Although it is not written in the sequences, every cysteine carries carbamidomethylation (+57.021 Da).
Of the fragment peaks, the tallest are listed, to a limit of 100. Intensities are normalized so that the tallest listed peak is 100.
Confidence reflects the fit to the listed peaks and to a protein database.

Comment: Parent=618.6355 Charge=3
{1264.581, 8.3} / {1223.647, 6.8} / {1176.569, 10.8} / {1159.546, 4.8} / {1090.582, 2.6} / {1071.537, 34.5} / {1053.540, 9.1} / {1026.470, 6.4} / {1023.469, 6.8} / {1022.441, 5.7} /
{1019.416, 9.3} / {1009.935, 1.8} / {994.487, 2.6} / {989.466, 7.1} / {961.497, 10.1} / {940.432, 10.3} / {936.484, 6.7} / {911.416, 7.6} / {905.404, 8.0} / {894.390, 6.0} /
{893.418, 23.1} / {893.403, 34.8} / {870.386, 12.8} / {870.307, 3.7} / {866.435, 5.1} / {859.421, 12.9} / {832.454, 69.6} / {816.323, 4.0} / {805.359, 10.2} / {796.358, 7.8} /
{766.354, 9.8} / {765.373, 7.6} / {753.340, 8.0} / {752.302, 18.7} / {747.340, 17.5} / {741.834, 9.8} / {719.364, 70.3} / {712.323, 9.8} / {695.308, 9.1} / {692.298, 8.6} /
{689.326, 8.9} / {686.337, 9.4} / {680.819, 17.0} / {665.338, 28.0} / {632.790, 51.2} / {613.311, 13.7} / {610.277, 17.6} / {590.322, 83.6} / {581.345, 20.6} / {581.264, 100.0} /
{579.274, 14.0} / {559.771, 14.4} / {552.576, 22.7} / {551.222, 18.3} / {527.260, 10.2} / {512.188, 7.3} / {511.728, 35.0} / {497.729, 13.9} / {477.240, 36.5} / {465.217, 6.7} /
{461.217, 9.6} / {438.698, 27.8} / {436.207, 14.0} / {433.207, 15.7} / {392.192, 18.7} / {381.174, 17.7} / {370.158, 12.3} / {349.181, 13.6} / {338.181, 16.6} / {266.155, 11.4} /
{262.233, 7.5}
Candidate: HKDEAPSQELELQSSR 0.99
Chemical formula: C76H124N24O30
Monoisotopic mass: 1852.8915 Da
Share of listed intensity explained: 53%
Bonds covered: 9 of 15
Protein's organism: Mus musculus
Precursor neutral mass: 1852.885 Da
Stretches of unproven order: H1-K2, D3-A5, S7-Q8, S14-R16
Peak annotations:
- 266.155: b2
- 349.181: y3
- 438.698: b8-NH3^2+
- 477.240: y4
- 511.728: b9^2+
- 581.264: b5
- 590.322: y5
- 632.790: b11^2+
- 680.819: b12-NH3^2+
- 689.326: b12^2+
- 719.364: y6
- 747.340: b7-H2O
- 832.454: y7
- 893.418: b8
- 961.497: y8
- 1022.441: b9
- 1071.537: y9-H2O
- 1159.546: y10-NH3
- 1176.569: y10
- 1264.581: b11

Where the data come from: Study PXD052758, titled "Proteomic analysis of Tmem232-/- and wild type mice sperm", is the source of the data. Organism(s): Mus musculus. The study asks how loss of the transmembrane protein TMEM232 causes immotile, malformed sperm and male infertility in mice. Sperm from caudal epididymides of three Tmem232 knockout and three wild-type adult mice were compared by TMT-labelled quantitative proteomics. Sperm lysed in 8 M urea with protease inhibitors, sonicated, BCA-quantified, trypsin-digested, TMT-labelled; UPLC coupled to timsTOF Pro; MaxQuant search against UniProt mouse. Recorded for this sample: material: sperm from caudal epididymis; time: 8 weeks old; multiplexed genotypes: Tmem232 knockout and wild type. The digestion used trypsin. The peptides were measured on timsTOF Pro. The peak lists were processed by MaxQuant, which moves fragments of known charge to their 1+ m/z.